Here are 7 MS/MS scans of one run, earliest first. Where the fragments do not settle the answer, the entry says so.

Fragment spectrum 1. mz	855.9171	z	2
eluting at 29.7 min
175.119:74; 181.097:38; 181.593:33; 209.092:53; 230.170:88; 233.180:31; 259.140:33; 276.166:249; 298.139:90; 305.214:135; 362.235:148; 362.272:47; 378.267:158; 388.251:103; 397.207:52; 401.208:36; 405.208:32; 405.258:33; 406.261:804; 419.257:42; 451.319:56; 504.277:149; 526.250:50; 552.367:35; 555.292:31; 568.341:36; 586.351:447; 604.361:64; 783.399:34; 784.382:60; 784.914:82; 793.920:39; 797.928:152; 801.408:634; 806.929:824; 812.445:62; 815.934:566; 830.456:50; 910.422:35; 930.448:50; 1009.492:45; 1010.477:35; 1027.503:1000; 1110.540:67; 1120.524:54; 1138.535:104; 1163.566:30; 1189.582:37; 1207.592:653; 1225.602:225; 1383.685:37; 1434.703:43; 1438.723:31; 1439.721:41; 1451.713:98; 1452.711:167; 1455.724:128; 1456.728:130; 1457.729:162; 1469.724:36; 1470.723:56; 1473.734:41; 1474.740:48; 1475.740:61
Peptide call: (+304.21)-TPT(+79.97)PEPAEVETR
ID confidence: high, 99%
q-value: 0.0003
Peak identities: 1027.503 = y9 | 806.929 = prec-H3PO4²⁺ | 406.261 = b1 | 1207.592 = y11-H3PO4 | 801.408 = y7 | 586.351 = b3-H3PO4 | 276.166 = y2 | 378.267 = a1 | 504.277 = y4 | 305.214 = cleaved tag | 298.139 = internal EPA | 175.119 = y1 | 1110.540 = y10-H3PO4 | 812.445 = b5-H3PO4 | 784.382 = y7-NH3 | 397.207 = internal PAEV | 930.448 = y8 | 526.250 = internal PAEVE | 1009.492 = y9-H2O | 1439.721 = b11-H3PO4 M+1 | 401.208 = y7²⁺ | 1010.477 = y9-NH3 | 910.422 = b5 | 783.399 = y7-H2O | 259.140 = y2-NH3 | 405.208 = y3 | 1438.723 = b11-H3PO4

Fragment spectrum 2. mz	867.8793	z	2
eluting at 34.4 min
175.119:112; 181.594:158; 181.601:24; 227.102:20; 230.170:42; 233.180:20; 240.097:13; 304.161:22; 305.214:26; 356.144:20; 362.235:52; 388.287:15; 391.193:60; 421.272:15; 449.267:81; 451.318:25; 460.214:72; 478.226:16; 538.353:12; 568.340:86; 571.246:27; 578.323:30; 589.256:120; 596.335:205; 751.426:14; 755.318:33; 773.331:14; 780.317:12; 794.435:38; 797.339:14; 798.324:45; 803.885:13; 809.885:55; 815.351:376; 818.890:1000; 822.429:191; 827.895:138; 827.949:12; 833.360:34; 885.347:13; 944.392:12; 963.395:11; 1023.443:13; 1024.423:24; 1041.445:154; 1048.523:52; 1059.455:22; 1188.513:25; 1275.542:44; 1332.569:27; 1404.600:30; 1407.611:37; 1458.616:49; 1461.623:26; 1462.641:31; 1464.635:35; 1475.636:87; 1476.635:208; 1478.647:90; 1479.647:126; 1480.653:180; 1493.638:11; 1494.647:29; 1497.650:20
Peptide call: (+304.21)-GSFPEPEES(+79.97)SER
ID confidence: fairly high, 95%
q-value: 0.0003
Peak identities: 818.890 = prec-H3PO4²⁺ | 815.351 = y7-H3PO4 | 596.335 = b3 | 822.429 = b5 | 1041.445 = y9-H3PO4 | 589.256 = y5-H3PO4 | 175.119 = y1 | 568.340 = a3 | 449.267 = b2 | 460.214 = y4-H3PO4 | 391.193 = y3 | 362.235 = b1 | 1048.523 = b7 | 1275.542 = y11-H3PO4 | 794.435 = a5 | 578.323 = b3-H2O | 305.214 = cleaved tag | 1188.513 = y10-H3PO4 | 304.161 = y2 | 227.102 = internal PE | 356.144 = internal EPE | 421.272 = a2 | 944.392 = y8-H3PO4

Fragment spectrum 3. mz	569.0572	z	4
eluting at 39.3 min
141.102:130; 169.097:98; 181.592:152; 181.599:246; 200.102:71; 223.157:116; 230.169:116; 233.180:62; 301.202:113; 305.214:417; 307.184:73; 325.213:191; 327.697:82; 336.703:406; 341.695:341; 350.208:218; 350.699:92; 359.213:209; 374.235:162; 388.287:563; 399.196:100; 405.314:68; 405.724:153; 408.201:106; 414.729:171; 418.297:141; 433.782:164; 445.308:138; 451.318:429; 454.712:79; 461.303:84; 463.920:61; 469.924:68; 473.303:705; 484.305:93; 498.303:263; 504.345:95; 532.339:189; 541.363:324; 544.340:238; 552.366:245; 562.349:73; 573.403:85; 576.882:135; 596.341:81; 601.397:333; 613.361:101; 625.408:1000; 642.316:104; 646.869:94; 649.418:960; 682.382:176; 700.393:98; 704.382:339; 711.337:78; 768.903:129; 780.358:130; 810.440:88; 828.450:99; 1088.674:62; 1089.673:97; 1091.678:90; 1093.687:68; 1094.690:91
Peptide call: (+304.21)-S(+79.97)VAS(+79.97)SQPAK(+304.21)PTK(+304.21)
ID confidence: medium, 80%
Other contenders: (+304.21)-S(+79.97)VASS(+79.97)QPAK(+304.21)PTK(+304.21) [very low, 20%]
Peak identities, assuming the first: 625.408 = y6²⁺ | 649.418 = y3 | 473.303 = b2-H3PO4 | 451.318 = y1 | 305.214 = cleaved tag | 601.397 = internal PAK(+304.21) | 541.363 = y4²⁺ | 552.366 = y2 | 544.340 = b3-H3PO4 | 325.213 = y3²⁺ | 576.882 = y5²⁺ | 642.316 = b3 | 711.337 = b4-H3PO4

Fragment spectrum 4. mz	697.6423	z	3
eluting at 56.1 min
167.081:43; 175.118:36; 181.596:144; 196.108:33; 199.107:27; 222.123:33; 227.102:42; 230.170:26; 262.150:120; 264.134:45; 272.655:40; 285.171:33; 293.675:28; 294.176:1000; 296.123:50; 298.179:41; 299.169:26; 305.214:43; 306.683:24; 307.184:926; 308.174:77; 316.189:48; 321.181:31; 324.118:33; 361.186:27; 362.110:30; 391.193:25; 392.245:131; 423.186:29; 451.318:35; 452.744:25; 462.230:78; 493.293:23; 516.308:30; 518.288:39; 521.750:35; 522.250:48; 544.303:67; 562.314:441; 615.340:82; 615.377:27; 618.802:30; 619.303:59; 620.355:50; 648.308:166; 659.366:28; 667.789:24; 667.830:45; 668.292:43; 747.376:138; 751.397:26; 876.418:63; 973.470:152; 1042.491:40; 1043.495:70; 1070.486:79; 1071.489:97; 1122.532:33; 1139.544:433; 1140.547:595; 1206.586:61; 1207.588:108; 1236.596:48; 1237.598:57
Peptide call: (+304.21)-STS(+79.97)PPPS(+79.97)PEVWAESR
ID confidence: high, 99%
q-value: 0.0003
Peak identities: 1140.547 = y10-H3PO4 M+1 | 562.314 = b3-H3PO4 | 1139.544 = y10-H3PO4 | 648.308 = y5 | 973.470 = y8 | 747.376 = y6 | 392.245 = b1 | 262.150 = y2 | 462.230 = y4 | 876.418 = y7 | 1237.598 = y11-H3PO4 M+1 | 1236.596 = y11-H3PO4 | 305.214 = cleaved tag | 1042.491 = y9-H3PO4 | 175.118 = y1 | 521.750 = y9-H3PO4²⁺ | 618.802 = y11-H3PO4²⁺ | 362.110 = internal S(+79.97)PP | 659.366 = b4-H3PO4 | 391.193 = y3 | 667.789 = y11²⁺ | 493.293 = b2

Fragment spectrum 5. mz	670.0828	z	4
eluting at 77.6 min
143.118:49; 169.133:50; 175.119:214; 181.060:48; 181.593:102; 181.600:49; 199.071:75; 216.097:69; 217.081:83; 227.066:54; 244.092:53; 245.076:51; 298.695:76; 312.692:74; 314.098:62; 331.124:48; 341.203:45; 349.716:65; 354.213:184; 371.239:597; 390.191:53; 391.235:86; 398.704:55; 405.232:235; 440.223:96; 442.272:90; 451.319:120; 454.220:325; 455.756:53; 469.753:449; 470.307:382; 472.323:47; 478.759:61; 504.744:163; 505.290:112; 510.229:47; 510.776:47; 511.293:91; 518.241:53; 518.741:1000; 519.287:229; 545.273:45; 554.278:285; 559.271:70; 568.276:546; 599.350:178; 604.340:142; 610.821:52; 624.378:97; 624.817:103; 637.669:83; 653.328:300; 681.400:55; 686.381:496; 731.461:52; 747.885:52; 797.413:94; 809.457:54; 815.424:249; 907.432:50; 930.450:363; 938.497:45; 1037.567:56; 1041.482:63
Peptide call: (+304.21)-HS(+79.97)LGQEVIGIGGSQDESEVPVR
ID confidence: high, 99%
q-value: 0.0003
Peak identities: 518.741 = b6²⁺ | 371.239 = y3 | 568.276 = b7²⁺ | 686.381 = y6 | 469.753 = b6-H3PO4²⁺ | 470.307 = y4 | 930.450 = y8 | 454.220 = b5²⁺ | 653.328 = b9²⁺ | 815.424 = y7 | 405.232 = b5-H3PO4²⁺ | 519.287 = b7-H3PO4²⁺ | 175.119 = y1 | 354.213 = y3-NH3 | 599.350 = y5 | 604.340 = b9-H3PO4²⁺ | 624.817 = b8²⁺ | 624.378 = b3-H3PO4 | 797.413 = y7-H2O | 511.293 = b2-H3PO4 | 442.272 = b1 | 217.081 = internal ES | 199.071 = internal ES-H2O | 312.692 = b3-H3PO4²⁺ | 559.271 = b7-H2O²⁺ | 216.097 = internal SQ | 1041.482 = y9-NH3 | 1037.567 = b7-H3PO4 | 681.400 = b4-H3PO4 | 809.457 = b5-H3PO4 | 227.066 = internal DE-H2O | 390.191 = b4²⁺ | 244.092 = internal QD | 245.076 = internal DE | 907.432 = b5 | 331.124 = internal SQD | 510.229 = b6-NH3²⁺ | 341.203 = b4-H3PO4²⁺ | 938.497 = b6-H3PO4

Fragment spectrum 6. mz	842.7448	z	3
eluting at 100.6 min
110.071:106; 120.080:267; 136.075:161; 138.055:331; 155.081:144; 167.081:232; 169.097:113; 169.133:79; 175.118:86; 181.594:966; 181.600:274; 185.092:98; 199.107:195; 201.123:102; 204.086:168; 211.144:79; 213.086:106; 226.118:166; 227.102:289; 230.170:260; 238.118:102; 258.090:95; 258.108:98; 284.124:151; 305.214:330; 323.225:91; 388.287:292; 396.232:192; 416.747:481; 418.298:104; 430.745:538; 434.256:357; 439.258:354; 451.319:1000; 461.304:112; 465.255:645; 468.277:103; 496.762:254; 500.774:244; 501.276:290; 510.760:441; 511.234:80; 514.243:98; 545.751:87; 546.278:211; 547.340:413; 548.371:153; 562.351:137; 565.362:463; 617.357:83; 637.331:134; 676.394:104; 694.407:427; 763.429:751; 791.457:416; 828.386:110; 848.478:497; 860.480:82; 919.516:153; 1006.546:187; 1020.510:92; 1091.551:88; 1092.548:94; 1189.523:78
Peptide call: (+304.21)-ELFS(+79.97)PC(+57.02)ALSMSAGPENK(+304.21)
ID confidence: high, 99%
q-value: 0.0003
Peak identities: 451.319 = y1 | 763.429 = b4-H3PO4 | 848.478 = y5 | 565.362 = y2 | 694.407 = b3 | 791.457 = y4 | 547.340 = b2 | 434.256 = b1 | 305.214 = cleaved tag | 120.080 = F immonium | 396.232 = y4²⁺ | 1006.546 = y7 | 226.118 = internal AGP | 919.516 = y6 | 284.124 = internal GPE | 676.394 = b3-H2O | 1092.548 = b7-H3PO4 M+1 | 1020.510 = b6-H3PO4 | 1091.551 = b7-H3PO4 | 860.480 = b5-H3PO4 | 1189.523 = b7

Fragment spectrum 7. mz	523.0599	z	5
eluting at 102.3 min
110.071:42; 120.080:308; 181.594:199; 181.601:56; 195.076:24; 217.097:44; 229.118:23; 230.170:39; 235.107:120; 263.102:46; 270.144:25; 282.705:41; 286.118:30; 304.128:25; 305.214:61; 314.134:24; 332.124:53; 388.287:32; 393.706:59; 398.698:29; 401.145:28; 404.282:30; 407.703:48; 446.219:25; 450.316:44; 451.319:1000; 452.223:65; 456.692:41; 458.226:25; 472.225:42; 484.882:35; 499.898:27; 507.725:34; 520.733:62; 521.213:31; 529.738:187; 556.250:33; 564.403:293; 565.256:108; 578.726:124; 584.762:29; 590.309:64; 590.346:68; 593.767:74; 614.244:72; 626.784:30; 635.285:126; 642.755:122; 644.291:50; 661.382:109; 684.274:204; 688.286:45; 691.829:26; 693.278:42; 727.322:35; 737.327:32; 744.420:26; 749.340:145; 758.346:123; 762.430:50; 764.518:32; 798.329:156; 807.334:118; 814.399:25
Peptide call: (+304.21)-T(+79.97)SDSHEDAGTLDFSSLLK(+304.21)
ID confidence: low, 55%
Other contenders: (+304.21)-TS(+79.97)DSHEDAGTLDFSSLLK(+304.21) [low, 40%]
Peak identities, assuming the first: 451.319 = y1 | 120.080 = F immonium | 564.403 = y2 | 684.274 = b10-H2O²⁺ | 529.738 = b7-H3PO4²⁺ | 798.329 = b12-H2O²⁺ | 578.726 = b7²⁺ | 758.346 = b12-H3PO4²⁺ | 642.755 = b9²⁺ | 235.107 = internal FS | 807.334 = b12²⁺ | 565.256 = b8-H3PO4²⁺ | 593.767 = b9-H3PO4²⁺ | 614.244 = b8²⁺ | 590.309 = b3-H3PO4 | 305.214 = cleaved tag | 644.291 = b10-H3PO4²⁺ | 407.703 = b5-H3PO4²⁺ | 263.102 = internal DF | 688.286 = b3 | 217.097 = internal FS-H2O | 693.278 = b10²⁺ | 472.225 = b6-H3PO4²⁺ | 110.071 = H immonium | 282.705 = y2²⁺ | 456.692 = b5²⁺ | 764.518 = y4 | 521.213 = b6²⁺ | 814.399 = b5-H3PO4 | 229.118 = internal LD

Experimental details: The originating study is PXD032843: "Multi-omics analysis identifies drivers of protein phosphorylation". The sample was sourced from Mus musculus. The protein sample was treated with trypsin for digestion. For these spectra the fragmentation method was HCD.